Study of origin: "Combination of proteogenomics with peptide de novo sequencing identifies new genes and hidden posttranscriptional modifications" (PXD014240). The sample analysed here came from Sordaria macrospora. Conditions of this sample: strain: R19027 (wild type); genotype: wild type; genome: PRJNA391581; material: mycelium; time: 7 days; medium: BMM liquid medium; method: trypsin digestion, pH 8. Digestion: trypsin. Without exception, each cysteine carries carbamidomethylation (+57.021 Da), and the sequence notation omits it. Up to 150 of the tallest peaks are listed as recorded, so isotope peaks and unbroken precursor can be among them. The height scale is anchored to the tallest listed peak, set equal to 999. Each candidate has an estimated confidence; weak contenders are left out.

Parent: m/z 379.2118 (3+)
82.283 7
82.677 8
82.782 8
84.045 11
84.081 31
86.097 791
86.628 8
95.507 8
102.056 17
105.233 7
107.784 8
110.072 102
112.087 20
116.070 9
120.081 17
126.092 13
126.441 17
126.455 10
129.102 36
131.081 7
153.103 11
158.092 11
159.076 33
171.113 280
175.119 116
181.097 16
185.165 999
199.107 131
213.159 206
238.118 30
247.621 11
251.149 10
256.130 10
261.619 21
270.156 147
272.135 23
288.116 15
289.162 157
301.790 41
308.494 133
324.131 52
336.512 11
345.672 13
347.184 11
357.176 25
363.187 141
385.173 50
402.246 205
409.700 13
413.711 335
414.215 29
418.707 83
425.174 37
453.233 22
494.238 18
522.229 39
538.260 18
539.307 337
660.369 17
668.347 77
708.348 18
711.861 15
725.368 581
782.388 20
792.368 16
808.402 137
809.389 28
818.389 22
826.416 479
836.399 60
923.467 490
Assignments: 175.12: y1 +R | 289.16: y2 +N | 402.25: y3 +I | 539.31: y4 +H | 270.16: y4++ | 668.35: y5 +E | 725.37: y6 +G | 363.19: y6++ | 826.42: y7 +T | 413.71: y7++ | 923.47: y8 +P | 308.49: y8+++ | 213.16: b2 +LV | 158.09: y1-NH3 | 272.14: y2-NH3 | 708.35: y6-NH3 | 808.40: y7-H2O | 809.39: y7-NH3 | 453.23: y8-H2O++ | 185.17: a2 | 131.08: TG-CO internal | 159.08: TG internal | 171.11: PT-CO internal | 181.10: PT-H2O internal | 199.11: PT internal | 238.12: PTG-H2O internal | 251.15: HI internal | 256.13: PTG internal | 324.13: GEH internal | 385.17: PTGE internal | 425.17: TGEH internal | 494.24: EHIN internal | 522.23: PTGEH internal | 84.05: immonium E-H2O | 86.10: immonium L/I | 102.06: immonium E | 110.07: immonium H | 112.09: immonium R-NH3 | 414.22: y7++ isotope
Possible sequences:
#1 LVPTGEHINR (0.99)
Mods: none
Calculated mass: 1134.6146 Da
Precursor error: -0.9 ppm
Share of listed intensity explained: 91%
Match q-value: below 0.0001
Protein's organism: Sordaria macrospora
Measured neutral mass: 1134.614 Da
Order not fixed by the main ion series: L1-V2